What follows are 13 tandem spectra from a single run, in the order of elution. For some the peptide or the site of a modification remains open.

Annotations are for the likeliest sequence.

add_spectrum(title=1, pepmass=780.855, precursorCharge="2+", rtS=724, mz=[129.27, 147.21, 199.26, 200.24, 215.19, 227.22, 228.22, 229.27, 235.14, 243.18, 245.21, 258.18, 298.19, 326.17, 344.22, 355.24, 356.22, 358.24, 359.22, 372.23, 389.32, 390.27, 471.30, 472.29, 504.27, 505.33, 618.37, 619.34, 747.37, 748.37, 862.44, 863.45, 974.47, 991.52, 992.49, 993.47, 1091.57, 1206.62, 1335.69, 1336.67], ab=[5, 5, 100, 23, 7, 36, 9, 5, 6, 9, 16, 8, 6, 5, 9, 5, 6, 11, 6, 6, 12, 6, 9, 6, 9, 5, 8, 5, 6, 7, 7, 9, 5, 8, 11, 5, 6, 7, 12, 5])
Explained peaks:
y1 147.21
a2 199.26
b2 227.22
y2-NH3 258.18
b3 356.22
y3-NH3 372.23
y3 389.32
b4 471.30
y4 504.27
y5 618.37
y6 747.37
y7 862.44
y8-NH3 974.47
y8 991.52
Assignment: LIEDVEDENDNQK
Conf.: confident
Bonds covered: 10 of 12
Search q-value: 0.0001
Source protein: Uncharacterized protein LOC412607 isoform X1 (LOC412607, A0A7M7LR70)
Residues whose order the peaks leave open: N11-Q12

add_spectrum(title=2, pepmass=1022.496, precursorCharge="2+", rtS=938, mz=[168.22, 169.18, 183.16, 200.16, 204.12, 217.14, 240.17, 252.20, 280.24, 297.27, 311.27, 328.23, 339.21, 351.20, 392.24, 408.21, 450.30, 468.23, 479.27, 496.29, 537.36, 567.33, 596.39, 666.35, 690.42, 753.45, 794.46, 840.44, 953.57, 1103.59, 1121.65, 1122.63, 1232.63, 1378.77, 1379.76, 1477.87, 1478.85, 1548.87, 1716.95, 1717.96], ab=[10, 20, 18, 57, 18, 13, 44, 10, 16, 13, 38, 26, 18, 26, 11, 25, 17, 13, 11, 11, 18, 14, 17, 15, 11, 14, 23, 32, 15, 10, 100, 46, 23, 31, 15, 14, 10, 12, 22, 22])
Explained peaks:
b2-NH3 183.16
b2 200.16
y2-NH3 217.14
b3-NH3 311.27
b3 328.23
y4 or b4-NH3 408.21
b5-NH3 479.27
b5 496.29
y5 537.36
b6 567.33
y6 or b7 666.35
y7 753.45
y8 840.44
y9 953.57
y11-H2O 1103.59
y11 1121.65
y11 iso1 1122.63
y12-NH3 1232.63
y13 or b14 1378.77
y14 1477.87
y14 iso1 1478.85
y15 1548.87
y17 1716.95
y17 iso1 1717.96
Assignment: AQQPAAVEQPALSSEESSSK
Conf.: confident
Bonds covered: 9 of 19
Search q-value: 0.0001
Source protein: Neurofilament heavy polypeptide (LOC725960, A0A7M7FZR7)
Residues whose order the peaks leave open: A1-Q2, P4-A5, V7-Q9, P10-A11, S14-E15, E16-K20

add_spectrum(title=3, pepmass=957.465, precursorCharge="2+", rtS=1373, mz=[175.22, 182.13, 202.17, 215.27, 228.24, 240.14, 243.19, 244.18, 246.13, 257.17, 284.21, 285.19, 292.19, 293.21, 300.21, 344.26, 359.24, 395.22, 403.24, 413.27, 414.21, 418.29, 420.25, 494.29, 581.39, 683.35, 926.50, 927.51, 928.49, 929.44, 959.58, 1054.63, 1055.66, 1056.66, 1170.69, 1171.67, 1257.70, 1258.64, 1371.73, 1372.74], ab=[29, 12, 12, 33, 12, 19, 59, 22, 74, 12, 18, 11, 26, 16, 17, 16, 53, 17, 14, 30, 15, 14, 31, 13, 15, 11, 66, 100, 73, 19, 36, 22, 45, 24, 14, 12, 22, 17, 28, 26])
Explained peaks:
y1 175.22
a2 215.27
b2 243.19
b3 344.26
a4 403.24
b4-H2O 413.27
y3 418.29
y4 581.39
y7 926.50
y8 1054.63
Assignment: IETSLNSDKPFTYNER
Conf.: fairly confident
Bonds covered: 7 of 15
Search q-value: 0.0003
Source protein: Hexamerin 70a (Hex70a, A0A8U0WQF3)
Residues whose order the peaks leave open: I1-E2, S4-D8, P10-T12, N14-E15

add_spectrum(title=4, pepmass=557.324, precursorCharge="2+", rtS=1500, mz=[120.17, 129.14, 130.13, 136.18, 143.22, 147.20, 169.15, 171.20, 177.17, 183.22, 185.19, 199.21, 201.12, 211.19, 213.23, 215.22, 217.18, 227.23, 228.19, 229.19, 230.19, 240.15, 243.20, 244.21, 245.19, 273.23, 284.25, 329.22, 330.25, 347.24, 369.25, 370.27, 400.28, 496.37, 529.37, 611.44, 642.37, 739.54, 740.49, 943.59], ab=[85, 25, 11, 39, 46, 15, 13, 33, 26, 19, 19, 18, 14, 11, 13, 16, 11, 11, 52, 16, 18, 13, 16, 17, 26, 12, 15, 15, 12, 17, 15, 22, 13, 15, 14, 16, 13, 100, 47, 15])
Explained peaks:
imm. F 120.17
y1-H2O 129.14
a2 143.22
y1 147.20
b2 171.20
y2-NH3 227.23
b3 228.19
y2 244.21
a4 347.24
y6^2+ 370.27
y3 400.28
y4 529.37
y5 642.37
y6 739.54
y6 iso1 740.49
y8 943.59
Assignment: GLGFPIERPK
Conf.: confident
Bonds covered: 8 of 9
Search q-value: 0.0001
Source protein: Citrate synthase (410059, A0A7M7R5Z7)
Residues whose order the peaks leave open: G1-L2

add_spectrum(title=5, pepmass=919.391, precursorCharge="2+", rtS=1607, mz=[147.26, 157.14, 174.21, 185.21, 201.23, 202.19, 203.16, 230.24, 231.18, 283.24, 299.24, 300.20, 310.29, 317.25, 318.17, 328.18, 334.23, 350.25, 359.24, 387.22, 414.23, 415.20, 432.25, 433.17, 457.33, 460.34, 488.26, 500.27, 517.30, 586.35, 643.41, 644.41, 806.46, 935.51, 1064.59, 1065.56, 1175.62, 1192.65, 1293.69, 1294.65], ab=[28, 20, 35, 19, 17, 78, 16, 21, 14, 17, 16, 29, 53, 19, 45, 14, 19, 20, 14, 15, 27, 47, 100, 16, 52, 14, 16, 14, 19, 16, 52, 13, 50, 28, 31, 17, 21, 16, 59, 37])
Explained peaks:
y1 147.26
a2 174.21
b2-NH3 185.21
b2 202.19
b3-H2O 299.24
b3-NH3 300.20
y2 310.29
b3 317.25
b4-H2O 414.23
b4-NH3 415.20
b4 432.25
b4 iso1 433.17
y3 457.33
a5 517.30
y4 586.35
y5 643.41
y5 iso1 644.41
y6 806.46
y7 935.51
y8 1064.59
y8 iso1 1065.56
y9-NH3 1175.62
y9 1192.65
y10 1293.69
y10 iso1 1294.65
Assignment: NSDDITQEEYGEFYK
Conf.: confident
Bonds covered: 13 of 14
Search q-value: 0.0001
Source protein: Heat shock protein 83 (LOC411700, A0A7M7GZK8)
Residues whose order the peaks leave open: N1-S2

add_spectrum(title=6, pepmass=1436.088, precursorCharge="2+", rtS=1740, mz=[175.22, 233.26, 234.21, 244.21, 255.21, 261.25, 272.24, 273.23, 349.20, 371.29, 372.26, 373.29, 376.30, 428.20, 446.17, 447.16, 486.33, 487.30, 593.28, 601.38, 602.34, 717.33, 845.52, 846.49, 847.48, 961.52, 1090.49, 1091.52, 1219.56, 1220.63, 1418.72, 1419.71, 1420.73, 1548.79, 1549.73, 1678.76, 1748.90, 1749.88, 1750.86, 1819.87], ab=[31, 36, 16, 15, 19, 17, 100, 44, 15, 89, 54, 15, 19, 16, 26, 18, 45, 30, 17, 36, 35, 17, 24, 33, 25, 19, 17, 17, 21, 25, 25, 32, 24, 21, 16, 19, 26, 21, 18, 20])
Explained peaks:
y1 175.22
a2 233.26
b2-NH3 244.21
y2-NH3 255.21
b2 261.25
y2 272.24
y3 371.29
b3 376.30
y4 486.33
y5 601.38
y7 845.52
Assignment: FIDSDGAYGQAAEEAQEEDEDDDVPR
Conf.: fairly confident
Bonds covered: 8 of 25
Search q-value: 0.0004
Source protein: Protein disulfide-isomerase (LOC551435, A0A7M7SQD3)
Residues whose order the peaks leave open: F1-I2, S4-D19, E20-D21

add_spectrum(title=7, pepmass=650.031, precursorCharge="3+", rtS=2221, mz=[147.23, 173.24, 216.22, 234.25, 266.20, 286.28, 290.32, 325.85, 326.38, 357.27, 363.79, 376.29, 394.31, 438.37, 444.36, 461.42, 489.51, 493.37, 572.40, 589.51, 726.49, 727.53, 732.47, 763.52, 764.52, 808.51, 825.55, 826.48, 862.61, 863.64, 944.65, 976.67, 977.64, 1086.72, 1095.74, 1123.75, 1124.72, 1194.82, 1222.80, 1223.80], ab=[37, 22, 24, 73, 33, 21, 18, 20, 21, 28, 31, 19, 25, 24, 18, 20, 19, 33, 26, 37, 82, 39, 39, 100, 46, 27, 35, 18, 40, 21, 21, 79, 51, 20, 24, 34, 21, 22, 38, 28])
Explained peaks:
y1 147.23
y2-H2O 216.22
y2 234.25
b6^2+ 325.85
y6^2+ 363.79
b4 438.37
y4-NH3 444.36
y4 461.42
y5-NH3 or b15^3+ 572.40
y5 589.51
y6 726.49
y6 iso1 727.53
b7 763.52
b7 iso1 764.52
b14^2+ or y7-NH3 808.51
y7 825.55
y7 iso1 826.48
b8 862.61
b8 iso1 863.64
b9 976.67
b9 iso1 977.64
y9 1086.72
a10 1095.74
b10 1123.75
b10 iso1 1124.72
a11 1194.82
b11 1222.80
b11 iso1 1223.80
Assignment: APIRPDIVNFVHQQVSK
Conf.: confident
Bonds covered: 11 of 16
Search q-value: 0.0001
Source protein: 60S ribosomal protein L4 (LOC408526, A0A7M7MUI0)
Residues whose order the peaks leave open: A1-R4, P5-D6, Q14-V15

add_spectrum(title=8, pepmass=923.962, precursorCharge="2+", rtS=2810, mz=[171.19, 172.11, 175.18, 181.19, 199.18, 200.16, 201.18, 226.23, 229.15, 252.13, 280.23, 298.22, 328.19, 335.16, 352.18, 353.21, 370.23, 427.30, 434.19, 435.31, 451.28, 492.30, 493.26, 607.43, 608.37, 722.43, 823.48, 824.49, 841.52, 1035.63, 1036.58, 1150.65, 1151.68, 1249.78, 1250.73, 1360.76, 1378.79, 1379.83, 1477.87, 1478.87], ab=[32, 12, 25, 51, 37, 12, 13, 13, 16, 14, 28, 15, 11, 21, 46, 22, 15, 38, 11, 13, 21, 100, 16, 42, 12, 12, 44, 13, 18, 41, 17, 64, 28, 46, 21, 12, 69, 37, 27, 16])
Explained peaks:
b2 172.11
y1 175.18
b3-NH3 252.13
b4-H2O 352.18
b4 370.23
y3 435.31
b5-H2O 451.28
y4 492.30
y4 iso1 493.26
y5 607.43
y5 iso1 608.37
y6 722.43
y7 823.48
y7 iso1 824.49
y9 1035.63
y9 iso1 1036.58
y10 1150.65
y10 iso1 1151.68
y11 1249.78
y11 iso1 1250.73
y12-H2O 1360.76
y12 1378.79
y12 iso1 1379.83
y13 1477.87
y13 iso1 1478.87
Assignment: GNPTVEVDLVTDDGLFR
Conf.: confident
Bonds covered: 12 of 16
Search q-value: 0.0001
Source protein: Enolase (LOC552678, A0A7M7SRI2)
Residues whose order the peaks leave open: G1-N2, P3-T4, L9-V10, L15-F16

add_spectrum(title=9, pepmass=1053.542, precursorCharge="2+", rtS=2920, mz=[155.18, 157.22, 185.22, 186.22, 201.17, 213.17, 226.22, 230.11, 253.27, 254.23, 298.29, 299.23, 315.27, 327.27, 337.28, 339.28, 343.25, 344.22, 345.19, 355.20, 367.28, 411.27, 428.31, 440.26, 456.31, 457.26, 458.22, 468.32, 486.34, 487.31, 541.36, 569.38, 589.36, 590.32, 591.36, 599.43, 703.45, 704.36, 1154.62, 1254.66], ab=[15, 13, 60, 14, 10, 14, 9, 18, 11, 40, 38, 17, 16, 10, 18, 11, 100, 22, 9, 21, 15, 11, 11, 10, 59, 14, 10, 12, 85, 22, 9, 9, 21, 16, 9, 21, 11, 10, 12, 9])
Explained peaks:
a2 157.22
b2 185.22
b3 298.29
y5 589.36
y6 703.45
Assignment: LALVTGGEIVSTFDNPDMVK
Conf.: tentative

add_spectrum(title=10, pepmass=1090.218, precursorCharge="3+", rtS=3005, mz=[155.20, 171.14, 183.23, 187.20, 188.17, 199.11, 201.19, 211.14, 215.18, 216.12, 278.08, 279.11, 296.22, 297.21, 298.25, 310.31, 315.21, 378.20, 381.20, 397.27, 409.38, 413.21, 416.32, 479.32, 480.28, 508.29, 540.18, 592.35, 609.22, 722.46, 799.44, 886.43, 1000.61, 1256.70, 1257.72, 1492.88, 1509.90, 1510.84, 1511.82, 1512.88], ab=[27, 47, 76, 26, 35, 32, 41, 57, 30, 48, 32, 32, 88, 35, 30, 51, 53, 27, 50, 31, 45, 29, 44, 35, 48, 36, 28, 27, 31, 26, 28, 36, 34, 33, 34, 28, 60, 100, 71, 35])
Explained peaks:
a2 188.17
b2-NH3 199.11
y2-NH3 201.19
b2 216.12
y3 315.21
b7^2+ 378.20
y4 416.32
b5-NH3 508.29
y7 799.44
y8 886.43
y12 1256.70
y24^2+ 1257.72
y15 1509.90
Assignment: QSPLVTELSLYDVVNTPGVAADLSHMDTPAK
Conf.: fairly confident
Bonds covered: 8 of 30
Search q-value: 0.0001
Source protein: Malate dehydrogenase (408950, A0A7M7R6T1)
Residues whose order the peaks leave open: Q1-S2, P3-E7, L8-T16, P17-V19, A20-L23, H25-D27, P29-K31

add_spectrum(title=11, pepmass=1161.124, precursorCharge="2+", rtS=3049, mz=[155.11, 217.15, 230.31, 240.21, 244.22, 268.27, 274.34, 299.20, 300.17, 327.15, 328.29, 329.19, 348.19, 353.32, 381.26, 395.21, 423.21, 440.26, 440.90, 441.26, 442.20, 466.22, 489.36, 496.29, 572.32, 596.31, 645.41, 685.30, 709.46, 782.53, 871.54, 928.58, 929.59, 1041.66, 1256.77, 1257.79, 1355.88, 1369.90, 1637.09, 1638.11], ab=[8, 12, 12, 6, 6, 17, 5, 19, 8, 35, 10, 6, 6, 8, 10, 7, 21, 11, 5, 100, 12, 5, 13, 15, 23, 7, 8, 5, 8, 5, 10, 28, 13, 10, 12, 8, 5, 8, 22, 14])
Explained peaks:
b4-H2O 423.21
b4 441.26
b4 iso1 442.20
y4 489.36
b5 572.32
y6 645.41
b6 685.30
b7 782.53
y8 871.54
y9 928.58
y9 iso1 929.59
y10 1041.66
y12 1256.77
y12 iso1 1257.79
y13 1369.90
y16 1637.09
y16 iso1 1638.11
Assignment: [Gln->pyro-Glu]-QITDMLPGIISQLGPEGVTQLK
Conf.: confident
Bonds covered: 11 of 21
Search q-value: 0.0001
Source protein: Transcription factor BTF3 (LOC726620, A0A7M7L6B0)
Residues whose order the peaks leave open: Q1-D4, G8-I9, S11-Q12, P15-E16, G17-V18, T19-K22

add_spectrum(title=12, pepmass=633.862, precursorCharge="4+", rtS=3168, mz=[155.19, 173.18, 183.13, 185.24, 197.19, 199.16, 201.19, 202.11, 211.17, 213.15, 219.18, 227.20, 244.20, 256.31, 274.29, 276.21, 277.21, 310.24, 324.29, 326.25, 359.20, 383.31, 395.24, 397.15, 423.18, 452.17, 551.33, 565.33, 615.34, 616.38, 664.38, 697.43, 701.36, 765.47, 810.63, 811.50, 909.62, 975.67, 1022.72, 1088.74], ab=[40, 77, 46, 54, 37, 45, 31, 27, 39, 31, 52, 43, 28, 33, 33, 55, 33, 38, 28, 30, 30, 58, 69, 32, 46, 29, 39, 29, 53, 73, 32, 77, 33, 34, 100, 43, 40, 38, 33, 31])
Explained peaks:
b2-H2O 201.19
b2 219.18
b3 276.21
y3 383.31
b4 423.18
b6-H2O 615.34
y6 697.43
y7 810.63
y7 iso1 811.50
y8 909.62
y9 1022.72
Assignment: AM[Oxidation]GFPLDKPVDPLLLVLSNIHVK
Conf.: fairly confident
Bonds covered: 8 of 22
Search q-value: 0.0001
Source protein: Hexamerin 70b (Hex70b, Q6J4Q1)
Residues whose order the peaks leave open: A1-M2, P5-L14, S18-I20, H21-K23

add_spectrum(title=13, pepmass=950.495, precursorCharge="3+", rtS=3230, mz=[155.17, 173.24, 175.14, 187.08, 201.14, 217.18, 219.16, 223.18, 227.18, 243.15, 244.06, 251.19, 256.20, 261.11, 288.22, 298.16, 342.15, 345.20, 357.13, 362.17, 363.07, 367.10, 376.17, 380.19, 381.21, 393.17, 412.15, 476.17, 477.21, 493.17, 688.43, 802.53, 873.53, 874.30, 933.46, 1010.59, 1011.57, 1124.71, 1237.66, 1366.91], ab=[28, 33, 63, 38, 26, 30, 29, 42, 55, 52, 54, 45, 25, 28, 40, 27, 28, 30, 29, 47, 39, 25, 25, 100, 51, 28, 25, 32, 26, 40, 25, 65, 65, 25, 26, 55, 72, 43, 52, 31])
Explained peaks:
y1 175.14
y3^2+ 201.14
b2 243.15
y2 288.22
b3-H2O 362.17
b3 380.19
b4 493.17
y7 802.53
y8 873.53
y9 1010.59
y11 1237.66
Assignment: NQHLFVELDQFIQNLHAGENTIIR
Conf.: fairly confident
Bonds covered: 10 of 23
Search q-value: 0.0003
Source protein: Hexamerin 110 (Hex110, A0A7M6UMR7)
Residues whose order the peaks leave open: N1-Q2, F5-Q13, N14-L15, G18-T21

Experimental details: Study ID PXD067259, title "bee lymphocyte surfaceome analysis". Taxon: Apis mellifera. Hemolymph hemocytes pelleted, washed with EDTA-DPBS or EDTA-ABC, cell-surface shaving with trypsin 1 h at 37°C, supernatant further digested 16 h, Omix tip cleanup; nano LC (uPAC column) on Orbitrap Exploris 240, 60 min DDA shotgun. Recorded for this sample: material: hemocytes; extract: cell-surface tryptic shaving peptides. The protein sample was treated with trypsin for digestion. Instrument: Orbitrap Exploris 240, HCD. Fragment masses are of low resolution, good to about 0.5 m/z.